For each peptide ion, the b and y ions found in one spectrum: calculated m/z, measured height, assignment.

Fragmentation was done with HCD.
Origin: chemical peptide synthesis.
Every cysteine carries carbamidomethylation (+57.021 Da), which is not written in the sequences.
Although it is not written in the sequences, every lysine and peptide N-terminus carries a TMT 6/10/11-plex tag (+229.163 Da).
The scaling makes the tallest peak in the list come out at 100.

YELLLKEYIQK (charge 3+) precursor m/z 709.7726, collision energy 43
mz = 376.28 | abundance = 65 | annotation = y_1
mz = 393.23 | abundance = 43 | annotation = b_1
mz = 504.33 | abundance = 67 | annotation = y_2
mz = 522.28 | abundance = 100 | annotation = b_2
mz = 609.90 | abundance = 27 | annotation = b_6(2+)
mz = 617.42 | abundance = 37 | annotation = y_3
mz = 633.89 | abundance = 18 | annotation = y_6(2+)
mz = 635.36 | abundance = 76 | annotation = b_3
mz = 674.42 | abundance = 52 | annotation = b_7(2+)
mz = 690.44 | abundance = 19 | annotation = y_7(2+)
mz = 746.98 | abundance = 13 | annotation = y_8(2+)
mz = 748.44 | abundance = 68 | annotation = b_4
mz = 755.95 | abundance = 34 | annotation = b_8(2+)
mz = 780.48 | abundance = 41 | annotation = y_4
mz = 803.52 | abundance = 12 | annotation = y_9(2+)
mz = 812.49 | abundance = 15 | annotation = b_9(2+)
mz = 861.53 | abundance = 32 | annotation = b_5
mz = 868.04 | abundance = 13 | annotation = y_10(2+)
mz = 876.52 | abundance = 14 | annotation = b_10(2+)
mz = 909.52 | abundance = 32 | annotation = y_5
mz = 1266.78 | abundance = 6 | annotation = y_6
mz = 1379.87 | abundance = 4 | annotation = y_7

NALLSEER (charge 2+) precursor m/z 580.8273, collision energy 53
mz = 175.12 | abundance = 87 | annotation = y_1
mz = 304.16 | abundance = 44 | annotation = y_2
mz = 344.21 | abundance = 75 | annotation = b_1
mz = 415.25 | abundance = 100 | annotation = b_2
mz = 433.20 | abundance = 2 | annotation = y_3
mz = 520.24 | abundance = 4 | annotation = y_4
mz = 528.33 | abundance = 45 | annotation = b_3
mz = 633.32 | abundance = 3 | annotation = y_5
mz = 641.42 | abundance = 9 | annotation = b_4
mz = 728.45 | abundance = 2 | annotation = b_5
mz = 746.40 | abundance = 1 | annotation = y_6
mz = 817.44 | abundance = 1 | annotation = y_7

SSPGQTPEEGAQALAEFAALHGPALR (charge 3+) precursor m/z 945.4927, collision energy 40
mz = 175.12 | abundance = 11 | annotation = y_1
mz = 288.20 | abundance = 2 | annotation = y_2
mz = 317.20 | abundance = 10 | annotation = b_1
mz = 325.69 | abundance = 6 | annotation = y_6(2+)
mz = 404.23 | abundance = 32 | annotation = b_2
mz = 417.75 | abundance = 1 | annotation = y_8(2+)
mz = 453.27 | abundance = 2 | annotation = y_9(2+)
mz = 456.29 | abundance = 11 | annotation = y_4
mz = 513.31 | abundance = 35 | annotation = y_5
mz = 558.31 | abundance = 15 | annotation = b_4
mz = 650.37 | abundance = 25 | annotation = y_6
mz = 686.37 | abundance = 65 | annotation = b_5
mz = 763.46 | abundance = 12 | annotation = y_7
mz = 787.41 | abundance = 100 | annotation = b_6
mz = 834.49 | abundance = 21 | annotation = y_8
mz = 905.53 | abundance = 22 | annotation = y_9
mz = 1013.51 | abundance = 15 | annotation = b_8
mz = 1052.60 | abundance = 28 | annotation = y_10
mz = 1142.55 | abundance = 13 | annotation = b_9
mz = 1181.64 | abundance = 25 | annotation = y_11
mz = 1199.57 | abundance = 12 | annotation = b_10
mz = 1252.68 | abundance = 43 | annotation = y_12
mz = 1270.61 | abundance = 16 | annotation = b_11
mz = 1365.76 | abundance = 21 | annotation = y_13
mz = 1398.67 | abundance = 5 | annotation = b_12
mz = 1436.80 | abundance = 16 | annotation = y_14
mz = 1469.71 | abundance = 3 | annotation = b_13
mz = 1564.86 | abundance = 6 | annotation = y_15
mz = 1635.90 | abundance = 2 | annotation = y_16
mz = 1692.92 | abundance = 3 | annotation = y_17

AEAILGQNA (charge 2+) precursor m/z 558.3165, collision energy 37
mz = 204.10 | abundance = 13 | annotation = y_2
mz = 301.21 | abundance = 4 | annotation = b_1
mz = 430.25 | abundance = 14 | annotation = b_2
mz = 501.29 | abundance = 62 | annotation = b_3
mz = 614.37 | abundance = 100 | annotation = b_4
mz = 727.46 | abundance = 33 | annotation = b_5
mz = 784.48 | abundance = 16 | annotation = b_6
mz = 912.54 | abundance = 6 | annotation = b_7

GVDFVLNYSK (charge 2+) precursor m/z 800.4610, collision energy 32
mz = 287.19 | abundance = 16 | annotation = b_1
mz = 376.28 | abundance = 36 | annotation = y_1
mz = 386.26 | abundance = 17 | annotation = b_2
mz = 463.31 | abundance = 29 | annotation = y_2
mz = 501.29 | abundance = 100 | annotation = b_3
mz = 626.37 | abundance = 24 | annotation = y_3
mz = 648.36 | abundance = 36 | annotation = b_4
mz = 740.41 | abundance = 39 | annotation = y_4
mz = 747.42 | abundance = 44 | annotation = b_5
mz = 853.50 | abundance = 39 | annotation = y_5
mz = 860.51 | abundance = 26 | annotation = b_6
mz = 952.57 | abundance = 13 | annotation = y_6
mz = 974.55 | abundance = 20 | annotation = b_7
mz = 1099.63 | abundance = 37 | annotation = y_7
mz = 1137.61 | abundance = 12 | annotation = b_8
mz = 1214.66 | abundance = 14 | annotation = y_8
mz = 1224.65 | abundance = 8 | annotation = b_9
mz = 1313.73 | abundance = 3 | annotation = y_9

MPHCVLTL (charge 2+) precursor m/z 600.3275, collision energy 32
mz = 233.15 | abundance = 6 | annotation = y_2
mz = 346.23 | abundance = 1 | annotation = y_3
mz = 361.21 | abundance = 5 | annotation = b_1
mz = 378.18 | abundance = 100 | annotation = b_4(2+)
mz = 427.71 | abundance = 76 | annotation = b_5(2+)
mz = 458.26 | abundance = 1 | annotation = b_2
mz = 484.26 | abundance = 24 | annotation = b_6(2+)
mz = 534.78 | abundance = 5 | annotation = b_7(2+)
mz = 595.32 | abundance = 15 | annotation = b_3
mz = 755.35 | abundance = 4 | annotation = b_4
mz = 854.42 | abundance = 4 | annotation = b_5
mz = 967.51 | abundance = 2 | annotation = b_6

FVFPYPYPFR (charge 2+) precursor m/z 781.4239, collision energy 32
mz = 175.12 | abundance = 29 | annotation = y_1
mz = 377.24 | abundance = 61 | annotation = b_1
mz = 419.24 | abundance = 14 | annotation = y_3
mz = 476.31 | abundance = 74 | annotation = b_2
mz = 623.38 | abundance = 75 | annotation = b_3
mz = 679.36 | abundance = 17 | annotation = y_5
mz = 720.43 | abundance = 6 | annotation = b_4
mz = 842.42 | abundance = 7 | annotation = y_6
mz = 883.49 | abundance = 48 | annotation = b_5
mz = 939.47 | abundance = 100 | annotation = y_7
mz = 1086.54 | abundance = 88 | annotation = y_8
mz = 1143.61 | abundance = 39 | annotation = b_7
mz = 1185.61 | abundance = 39 | annotation = y_9
mz = 1387.73 | abundance = 16 | annotation = b_9

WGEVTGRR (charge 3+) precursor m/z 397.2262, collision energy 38
mz = 175.12 | abundance = 83 | annotation = y_1
mz = 194.62 | abundance = 7 | annotation = y_3(2+)
mz = 245.15 | abundance = 11 | annotation = y_4(2+)
mz = 294.68 | abundance = 44 | annotation = y_5(2+)
mz = 331.22 | abundance = 1 | annotation = y_2
mz = 359.20 | abundance = 3 | annotation = y_6(2+)
mz = 387.71 | abundance = 20 | annotation = y_7(2+)
mz = 416.25 | abundance = 20 | annotation = b_1
mz = 473.27 | abundance = 83 | annotation = b_2
mz = 489.29 | abundance = 18 | annotation = y_4
mz = 588.36 | abundance = 5 | annotation = y_5
mz = 602.31 | abundance = 100 | annotation = b_3
mz = 701.38 | abundance = 9 | annotation = b_4
mz = 717.40 | abundance = 1 | annotation = y_6
mz = 774.42 | abundance = 10 | annotation = y_7
mz = 802.43 | abundance = 1 | annotation = b_5